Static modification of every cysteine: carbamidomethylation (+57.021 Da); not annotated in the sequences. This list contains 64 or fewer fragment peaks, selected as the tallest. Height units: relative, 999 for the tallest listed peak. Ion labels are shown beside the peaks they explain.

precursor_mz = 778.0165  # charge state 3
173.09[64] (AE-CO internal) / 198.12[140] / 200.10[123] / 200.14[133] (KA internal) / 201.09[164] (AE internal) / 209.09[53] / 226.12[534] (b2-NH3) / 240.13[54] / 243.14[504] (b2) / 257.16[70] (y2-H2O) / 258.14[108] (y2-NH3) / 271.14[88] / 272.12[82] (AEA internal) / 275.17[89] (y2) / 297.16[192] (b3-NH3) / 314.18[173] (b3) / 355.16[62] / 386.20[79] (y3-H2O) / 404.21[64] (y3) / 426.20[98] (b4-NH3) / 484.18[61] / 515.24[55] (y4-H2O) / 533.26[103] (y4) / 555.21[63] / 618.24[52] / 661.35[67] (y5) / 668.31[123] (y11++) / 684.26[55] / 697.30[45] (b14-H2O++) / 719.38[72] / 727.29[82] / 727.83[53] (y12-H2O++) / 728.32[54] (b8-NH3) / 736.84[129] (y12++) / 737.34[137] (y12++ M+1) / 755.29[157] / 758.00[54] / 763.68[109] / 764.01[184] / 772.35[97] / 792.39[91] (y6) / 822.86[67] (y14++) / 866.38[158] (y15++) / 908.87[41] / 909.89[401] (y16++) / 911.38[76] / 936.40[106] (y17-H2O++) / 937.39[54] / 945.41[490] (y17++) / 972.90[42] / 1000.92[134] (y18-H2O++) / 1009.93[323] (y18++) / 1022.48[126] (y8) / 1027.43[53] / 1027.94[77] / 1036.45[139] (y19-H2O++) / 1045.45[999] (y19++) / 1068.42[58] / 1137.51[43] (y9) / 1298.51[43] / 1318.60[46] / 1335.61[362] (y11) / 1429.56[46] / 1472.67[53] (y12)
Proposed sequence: [+43.0058]-AKAEASSGDHPTDTEMKEEQK
Reliability: 98%
Explained intensity: 76%
Backbone bonds with an ion: 15 of 20
From protein: Peptidyl-prolyl cis-trans isomerase FKBP4 (FKBP4, Q02790)
Residues: 425-445
Neutral mass: 2331.028 Da

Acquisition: Organism(s): Homo sapiens. Recorded for this sample: strain: LoVo. Digestion of the proteins employed trypsin. These are HCD spectra.